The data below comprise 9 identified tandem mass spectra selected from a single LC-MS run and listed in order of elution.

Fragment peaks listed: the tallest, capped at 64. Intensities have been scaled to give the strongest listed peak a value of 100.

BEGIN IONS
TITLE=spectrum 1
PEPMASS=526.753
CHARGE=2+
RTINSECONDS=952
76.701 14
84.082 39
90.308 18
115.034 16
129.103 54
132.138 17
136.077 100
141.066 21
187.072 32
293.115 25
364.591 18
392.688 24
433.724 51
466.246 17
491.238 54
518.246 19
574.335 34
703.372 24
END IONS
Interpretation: ADYEKQGNK (confident)
Elemental formula: C44H69N13O17; Monoisotopic mass: 1051.4934 Da; Bonds covered: 4 of 8; Residues whose order the peaks leave open: K5-K9
Assigned peaks: 84.082 [Imm-K-NH3]; 129.103 [y1-H2O]; 136.077 [Imm-Y]; 187.072 [b2]; 293.115 [int YE]; 433.724 [y7++]; 491.238 [y8++]; 518.246 [precursor-NH3++]; 574.335 [y5]; 703.372 [y6]

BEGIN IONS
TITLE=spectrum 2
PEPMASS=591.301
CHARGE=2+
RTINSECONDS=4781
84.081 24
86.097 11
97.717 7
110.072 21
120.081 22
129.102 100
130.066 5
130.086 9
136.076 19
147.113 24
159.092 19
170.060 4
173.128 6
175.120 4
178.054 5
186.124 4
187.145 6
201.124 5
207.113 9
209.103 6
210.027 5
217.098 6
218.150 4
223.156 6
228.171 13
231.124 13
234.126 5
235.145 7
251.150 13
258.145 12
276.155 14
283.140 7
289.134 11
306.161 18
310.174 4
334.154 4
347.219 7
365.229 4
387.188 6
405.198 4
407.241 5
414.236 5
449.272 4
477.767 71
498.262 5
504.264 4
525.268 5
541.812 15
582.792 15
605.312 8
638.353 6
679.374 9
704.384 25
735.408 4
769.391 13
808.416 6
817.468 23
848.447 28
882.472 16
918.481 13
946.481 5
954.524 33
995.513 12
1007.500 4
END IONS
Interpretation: WFGQDVSKSK (probable)
Elemental formula: C54H80N14O16; Monoisotopic mass: 1180.5877 Da; Bonds covered: 4 of 9; Residues whose order the peaks leave open: G3-V6, S7-S9
Assigned peaks: 84.081 [Imm-K-NH3]; 120.081 [Imm-F]; 129.102 [y1-H2O]; 130.086 [y1-NH3]; 147.113 [y1]; 159.092 [Imm-W]; 306.161 [a2]; 334.154 [b2]; 449.272 [y4]; 498.262 [y9++]; 582.792 [precursor-NH3++]; 848.447 [y8]; 995.513 [y9]
Probable second peptide in the scan: VKHLVTVEEK/2 at m/z 591.35, with 228.171 [b2]; 276.155 [y2]; 365.229 [b3]; 405.198 [y3]; 504.264 [y4]; 605.312 [y5]; 704.384 [y6]; 817.468 [y7]; 954.524 [y8]

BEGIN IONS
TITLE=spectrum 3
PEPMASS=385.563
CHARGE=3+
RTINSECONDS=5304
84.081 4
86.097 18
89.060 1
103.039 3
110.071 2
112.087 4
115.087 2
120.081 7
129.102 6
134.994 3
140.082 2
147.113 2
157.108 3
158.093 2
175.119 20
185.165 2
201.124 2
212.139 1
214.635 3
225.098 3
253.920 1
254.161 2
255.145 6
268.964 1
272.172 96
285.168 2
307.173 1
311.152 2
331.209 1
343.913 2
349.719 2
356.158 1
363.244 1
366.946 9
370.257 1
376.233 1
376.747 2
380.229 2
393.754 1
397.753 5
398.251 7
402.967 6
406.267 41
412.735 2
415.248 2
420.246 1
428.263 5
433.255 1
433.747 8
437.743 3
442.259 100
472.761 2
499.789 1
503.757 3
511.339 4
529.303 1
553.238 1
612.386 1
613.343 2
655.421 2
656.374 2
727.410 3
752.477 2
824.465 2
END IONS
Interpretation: RAGLLTRDPR (confident)
Elemental formula: C48H87N19O14; Monoisotopic mass: 1153.6680 Da; Bonds covered: 7 of 9; Residues whose order the peaks leave open: A2-G3, R7-D8
Assigned peaks: 86.097 [Imm-L/I]; 112.087 [Imm-R-NH3]; 157.108 [y1-H2O]; 158.093 [y1-NH3]; 175.119 [y1]; 254.161 [y2-H2O]; 255.145 [y2-NH3]; 272.172 [y2]; 285.168 [b3]; 370.257 [a4]; 376.233 [b7-NH3++]; 398.251 [b4]; 433.255 [b8-H2O++]; 433.747 [b8-NH3++]; 442.259 [b8++]; 499.789 [y9++]; 511.339 [b5]; 612.386 [b6]

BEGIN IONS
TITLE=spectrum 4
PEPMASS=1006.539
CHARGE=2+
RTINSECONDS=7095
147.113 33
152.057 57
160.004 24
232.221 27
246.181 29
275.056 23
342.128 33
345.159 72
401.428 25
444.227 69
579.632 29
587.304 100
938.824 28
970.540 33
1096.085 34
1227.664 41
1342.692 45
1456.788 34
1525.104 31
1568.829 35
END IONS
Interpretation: MVNVILDKEAAAGLPEDVK (probable)
Elemental formula: C88H150N22O29S; Monoisotopic mass: 2011.0660 Da; Bonds covered: 7 of 18; Residues whose order the peaks leave open: M1-N3, K8-L14, P15-D17
Assigned peaks: 147.113 [y1]; 246.181 [y2]; 342.128 [int PED]; 345.159 [b3]; 444.227 [b4]; 587.304 [y5]; 1227.664 [y12]; 1342.692 [y13]

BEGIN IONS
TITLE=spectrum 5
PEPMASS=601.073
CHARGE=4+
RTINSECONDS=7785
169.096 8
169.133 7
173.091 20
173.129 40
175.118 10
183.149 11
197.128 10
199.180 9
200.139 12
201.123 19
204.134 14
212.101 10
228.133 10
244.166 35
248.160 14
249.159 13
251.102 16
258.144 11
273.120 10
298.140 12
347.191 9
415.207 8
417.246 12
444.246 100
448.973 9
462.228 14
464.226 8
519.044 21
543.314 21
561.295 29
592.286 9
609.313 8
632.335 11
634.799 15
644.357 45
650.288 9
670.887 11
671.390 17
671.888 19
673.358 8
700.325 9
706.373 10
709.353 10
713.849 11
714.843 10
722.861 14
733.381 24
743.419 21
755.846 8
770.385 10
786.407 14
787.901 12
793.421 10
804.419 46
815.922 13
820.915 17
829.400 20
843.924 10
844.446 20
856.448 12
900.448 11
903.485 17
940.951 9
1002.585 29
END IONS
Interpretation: TATWEKKEGNEGLLTVTVPAEK (probable)
Elemental formula: C106H173N27O36; Monoisotopic mass: 2400.2537 Da; Bonds covered: 7 of 21; Residues whose order the peaks leave open: T1-A2, T3-L13, L14-T15, A20-K22
Assigned peaks: 173.091 [b2]; 258.144 [y2-H2O]; 298.140 [int PAE]; 347.191 [y3]; 444.246 [y4]; 543.314 [y5]; 644.357 [y6]; 700.325 [b6-NH3]; 713.849 [b13-H2O++]; 722.861 [b13++]; 743.419 [y7]; 770.385 [b14-H2O++]; 820.915 [b15-H2O++]
Probable second peptide in the scan: STDALLNNAVATAVETGR/3 at m/z 601.65, with 175.118 [y1]; 462.228 [y4]; 561.295 [y5]; 632.335 [y6]; 733.381 [y7]; 804.419 [y8]; 829.400 [b8]; 903.485 [y9]

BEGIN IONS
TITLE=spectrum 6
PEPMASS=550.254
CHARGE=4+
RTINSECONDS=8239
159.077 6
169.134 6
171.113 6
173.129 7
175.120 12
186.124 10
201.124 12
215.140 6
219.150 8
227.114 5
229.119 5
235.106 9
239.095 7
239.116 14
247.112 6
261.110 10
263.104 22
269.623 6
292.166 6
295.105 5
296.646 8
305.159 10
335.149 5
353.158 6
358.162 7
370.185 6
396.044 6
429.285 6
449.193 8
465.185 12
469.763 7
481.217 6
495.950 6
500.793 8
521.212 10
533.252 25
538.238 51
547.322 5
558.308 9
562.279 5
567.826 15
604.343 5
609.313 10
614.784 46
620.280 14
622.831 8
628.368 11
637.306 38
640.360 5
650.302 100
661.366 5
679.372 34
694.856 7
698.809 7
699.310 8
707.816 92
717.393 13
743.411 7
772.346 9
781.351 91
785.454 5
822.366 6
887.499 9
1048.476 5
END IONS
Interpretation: THNQGVFDAYSREMLNC(cam)R (confident)
Elemental formula: C91H140N30O30S2; Monoisotopic mass: 2196.9793 Da; Bonds covered: 14 of 17; Residues whose order the peaks leave open: T1-H2, S11-R12, E13-M14
Assigned peaks: 175.120 [y1]; 235.106 [int AY]; 239.116 [b2]; 261.110 [b5-NH3++]; 263.104 [int FD]; 269.623 [b5++]; 335.149 [y2]; 353.158 [b3]; 449.193 [y3]; 481.217 [b4]; 521.212 [b5-NH3]; 533.252 [y8++]; 538.238 [b5]; 562.279 [y4]; 609.313 [a6]; 614.784 [y9++]; 620.280 [b6-NH3]; 637.306 [b6]; 650.302 [y10++]; 698.809 [y11-H2O++]; 699.310 [y11-NH3++]; 707.816 [y11++]; 772.346 [y12-H2O++]; 781.351 [y12++]; 822.366 [y6]; 1048.476 [y8-NH3]

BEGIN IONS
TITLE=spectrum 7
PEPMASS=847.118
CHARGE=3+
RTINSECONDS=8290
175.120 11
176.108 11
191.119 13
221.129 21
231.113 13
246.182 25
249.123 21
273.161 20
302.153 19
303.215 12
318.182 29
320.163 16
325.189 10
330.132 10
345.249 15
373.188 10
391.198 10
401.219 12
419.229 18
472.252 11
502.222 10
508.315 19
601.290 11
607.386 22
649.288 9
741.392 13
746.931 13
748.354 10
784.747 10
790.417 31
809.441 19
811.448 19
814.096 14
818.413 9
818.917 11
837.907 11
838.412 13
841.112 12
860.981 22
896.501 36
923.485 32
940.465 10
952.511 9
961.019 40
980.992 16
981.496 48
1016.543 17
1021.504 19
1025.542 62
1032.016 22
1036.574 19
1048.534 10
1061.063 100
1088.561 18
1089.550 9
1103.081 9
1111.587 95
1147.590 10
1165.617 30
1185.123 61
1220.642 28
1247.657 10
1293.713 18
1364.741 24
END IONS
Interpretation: VAFTAEEAVEKAKELNSDVYVVK (confident)
Elemental formula: C114H183N27O38; Monoisotopic mass: 2538.3217 Da; Bonds covered: 20 of 22; Residues whose order the peaks leave open: S17-D18, V22-K23
Assigned peaks: 221.129 [int FT-CO]; 231.113 [int FT-H2O]; 246.182 [y2]; 249.123 [int FT]; 302.153 [int AFT-H2O]; 318.182 [b3]; 320.163 [int AFT]; 330.132 [int AEE]; 345.249 [y3]; 391.198 [int AFTA]; 401.219 [b4-H2O]; 419.229 [b4]; 472.252 [b5-H2O]; 508.315 [y4]; 607.386 [y5]; 741.392 [y20+++]; 746.931 [y13++]; 748.354 [b7]; 790.417 [y21+++]; 809.441 [y7]; 811.448 [y14++]; 814.096 [y22+++]; 841.112 [precursor-H2O+++]; 860.981 [y15++]; 896.501 [y16++]; 923.485 [y8]; 952.511 [y17-NH3++]; 961.019 [y17++]; 1016.543 [y18-H2O++]; 1025.542 [y18++]; 1036.574 [y9]; 1061.063 [y19++]; 1089.550 [b20-NH3++]; 1103.081 [y20-NH3++]; 1111.587 [y20++]; 1147.590 [b21++]; 1165.617 [y10]; 1185.123 [y21++]; 1220.642 [y22++]; 1293.713 [y11]; 1364.741 [y12]

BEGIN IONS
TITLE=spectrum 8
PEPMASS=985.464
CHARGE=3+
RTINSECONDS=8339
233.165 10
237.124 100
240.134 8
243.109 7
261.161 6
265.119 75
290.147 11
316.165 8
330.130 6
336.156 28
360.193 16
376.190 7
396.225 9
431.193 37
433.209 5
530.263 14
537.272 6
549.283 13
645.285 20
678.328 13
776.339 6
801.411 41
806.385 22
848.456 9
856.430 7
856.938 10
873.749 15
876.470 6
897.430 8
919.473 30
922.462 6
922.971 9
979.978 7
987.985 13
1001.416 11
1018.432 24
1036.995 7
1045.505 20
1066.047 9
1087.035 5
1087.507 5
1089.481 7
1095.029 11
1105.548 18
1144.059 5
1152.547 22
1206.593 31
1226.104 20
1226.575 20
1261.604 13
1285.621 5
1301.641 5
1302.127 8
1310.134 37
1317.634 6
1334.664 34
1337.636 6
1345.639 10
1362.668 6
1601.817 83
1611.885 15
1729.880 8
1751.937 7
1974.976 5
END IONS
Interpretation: TYAPAFDVDMNQPGIQTWLQEMKDR (confident)
Elemental formula: C130H196N34O41S2; Monoisotopic mass: 2953.3739 Da; Bonds covered: 18 of 24; Residues whose order the peaks leave open: T1-Y2, A5-F6, P13-I15, M22-K23, D24-R25
Assigned peaks: 237.124 [a2]; 240.134 [int APA]; 243.109 [int NQ]; 265.119 [b2]; 290.147 [y2]; 316.165 [int PAF]; 330.130 [int DVD]; 336.156 [b3]; 396.225 [int QPGI]; 431.193 [int PAFD]; 433.209 [b4]; 530.263 [int PAFDV]; 549.283 [y4]; 678.328 [y5]; 801.411 [y13++]; 806.385 [y6]; 856.430 [y14-H2O++]; 856.938 [y14-NH3++]; 873.749 [y22+++]; 897.430 [y23+++]; 919.473 [y7]; 922.462 [y15++]; 922.971 [y15++ M+1]; 987.985 [y16++]; 1036.995 [y17-NH3++]; 1045.505 [y17++]; 1095.029 [y18++]; 1105.548 [y8]; 1152.547 [y19++]; 1206.593 [y9]; 1261.604 [y21++]; 1310.134 [y22++]; 1317.634 [y10-NH3]; 1334.664 [y10]; 1345.639 [y23++]; 1601.817 [y13]; 1729.880 [y14]; 1974.976 [y16]

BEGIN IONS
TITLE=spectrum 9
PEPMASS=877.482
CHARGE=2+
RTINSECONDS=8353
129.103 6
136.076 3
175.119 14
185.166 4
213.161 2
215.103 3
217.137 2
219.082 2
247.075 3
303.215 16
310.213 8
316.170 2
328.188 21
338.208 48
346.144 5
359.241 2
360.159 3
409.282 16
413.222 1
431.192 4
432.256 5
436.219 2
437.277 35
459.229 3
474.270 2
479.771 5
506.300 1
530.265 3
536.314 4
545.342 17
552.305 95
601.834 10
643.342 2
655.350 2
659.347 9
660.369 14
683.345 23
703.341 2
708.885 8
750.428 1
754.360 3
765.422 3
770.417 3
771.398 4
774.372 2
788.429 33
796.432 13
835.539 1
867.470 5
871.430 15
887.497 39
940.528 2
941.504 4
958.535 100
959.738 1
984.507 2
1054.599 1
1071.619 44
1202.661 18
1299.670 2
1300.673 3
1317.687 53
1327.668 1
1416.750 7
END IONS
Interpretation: (pyro)-QLLVDMIAVQDLEKR (confident)
Elemental formula: C77H132N20O24S; Monoisotopic mass: 1752.9444 Da; Bonds covered: 13 of 14; Residues whose order the peaks leave open: Q1-L2
Assigned peaks: 175.119 [y1]; 185.166 [int LV-CO]; 213.161 [int LV]; 215.103 [int VD]; 219.082 [int DM-CO]; 247.075 [int DM]; 303.215 [y2]; 310.213 [a3]; 316.170 [int MIA]; 328.188 [int LVD]; 338.208 [b3]; 346.144 [int VDM]; 360.159 [int DMI]; 409.282 [a4]; 432.256 [y3]; 437.277 [b4]; 459.229 [int LVDM]; 479.771 [y8++]; 536.314 [y9++]; 545.342 [y4]; 552.305 [b5]; 601.834 [y10++]; 643.342 [y5-NH3]; 655.350 [a6]; 659.347 [y11++]; 660.369 [y5]; 683.345 [b6]; 708.885 [y12++]; 765.422 [y13++]; 770.417 [y6-H2O]; 771.398 [y6-NH3]; 788.429 [y6]; 796.432 [b7]; 867.470 [b8]; 887.497 [y7]; 940.528 [y8-H2O]; 941.504 [y8-NH3]; 958.535 [y8]; 1054.599 [y9-NH3]; 1071.619 [y9]; 1202.661 [y10]; 1299.670 [y11-H2O]; 1300.673 [y11-H2O M+1]; 1317.687 [y11]; 1416.750 [y12]

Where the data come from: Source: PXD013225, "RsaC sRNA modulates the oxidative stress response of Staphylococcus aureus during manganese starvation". The sample was taken from Staphylococcus aureus. Recorded for this sample: material: cytoplasmic proteins; method: label-free nanoLC-MS/MS. Proteolytic enzyme: trypsin.